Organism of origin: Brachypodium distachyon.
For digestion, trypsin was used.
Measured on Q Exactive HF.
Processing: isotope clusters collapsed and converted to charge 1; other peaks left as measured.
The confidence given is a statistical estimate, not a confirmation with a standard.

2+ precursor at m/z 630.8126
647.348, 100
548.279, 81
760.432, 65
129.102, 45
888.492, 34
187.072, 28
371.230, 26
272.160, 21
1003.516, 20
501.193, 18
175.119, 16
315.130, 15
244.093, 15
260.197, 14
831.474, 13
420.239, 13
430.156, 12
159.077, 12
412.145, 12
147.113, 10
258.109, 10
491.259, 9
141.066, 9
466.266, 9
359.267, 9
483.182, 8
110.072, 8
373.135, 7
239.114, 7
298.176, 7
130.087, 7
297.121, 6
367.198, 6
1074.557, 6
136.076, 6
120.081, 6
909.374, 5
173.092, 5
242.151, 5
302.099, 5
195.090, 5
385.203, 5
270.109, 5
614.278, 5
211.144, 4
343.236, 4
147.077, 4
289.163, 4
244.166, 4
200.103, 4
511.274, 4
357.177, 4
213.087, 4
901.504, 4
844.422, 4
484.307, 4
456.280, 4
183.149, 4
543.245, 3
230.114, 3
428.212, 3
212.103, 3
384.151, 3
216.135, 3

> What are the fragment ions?
y1 +R 175.12 | y5 491.26 | y6 +G 548.28 | y7 +V 647.35 | y8 +I 760.43 | y9 +A 831.47 | y10 +G 888.49 | y11 +D 1003.52 | y12 +A 1074.56 | b2 +AD 187.07 | b3 +A 258.11 | b4 +D 373.14 | b5 +G 430.16 | b6 +A 501.19 | b7 +I 614.28 | b5-H2O 412.15 | b6-H2O 483.18 | a2 159.08 | a3 230.11 | internal-GAI 242.15 | internal-ADG 244.09 | internal-DAD 302.10 | internal-ADGA 315.13 | internal-DGAI 357.18

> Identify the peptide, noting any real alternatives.
- ADADGAIVGASGTR | 0.99

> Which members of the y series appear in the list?
y1, y5, y6, y7, y8, y9, y10, y11 and y12.